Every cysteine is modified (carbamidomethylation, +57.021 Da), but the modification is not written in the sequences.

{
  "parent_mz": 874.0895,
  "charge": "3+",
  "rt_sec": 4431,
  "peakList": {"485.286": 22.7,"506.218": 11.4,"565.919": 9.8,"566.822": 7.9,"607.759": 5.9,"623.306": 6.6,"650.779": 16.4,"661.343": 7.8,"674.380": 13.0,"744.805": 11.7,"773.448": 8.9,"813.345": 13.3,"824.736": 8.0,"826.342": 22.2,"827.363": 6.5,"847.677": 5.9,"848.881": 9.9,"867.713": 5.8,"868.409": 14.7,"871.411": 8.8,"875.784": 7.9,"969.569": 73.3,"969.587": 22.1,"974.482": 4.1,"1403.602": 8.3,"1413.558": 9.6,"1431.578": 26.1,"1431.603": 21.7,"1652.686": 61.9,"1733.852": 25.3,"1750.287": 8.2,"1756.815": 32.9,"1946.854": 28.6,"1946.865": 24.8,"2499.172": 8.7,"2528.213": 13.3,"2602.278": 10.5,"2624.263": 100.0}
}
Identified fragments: 485.286 y9 2+ | 506.218 b9 2+ | 566.822 y10 2+ | 650.779 b12 2+ | 674.380 y6 | 744.805 b14 2+ | 773.448 y7 | 826.342 b15 2+ | 868.409 precursor-NH3 3+ | 969.569 y9 | 1413.558 b13-H2O | 1431.578 b13 | 1946.865 b18
Possible sequences:
1. DLDKDSAEHMASMGYPVVGIDTLR 90%
Mods: none
Elemental formula: C111H178N30O39S2
Error: +6.0 ppm
Bonds covered: 7 of 23
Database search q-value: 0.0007
Order not shown by the fragments: D1-H9, M10-S12, P16-V17, G19-R24

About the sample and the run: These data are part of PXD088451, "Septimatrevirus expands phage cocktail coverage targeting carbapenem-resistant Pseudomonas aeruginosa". The digesting enzyme was trypsin. Run on timsTOF HT.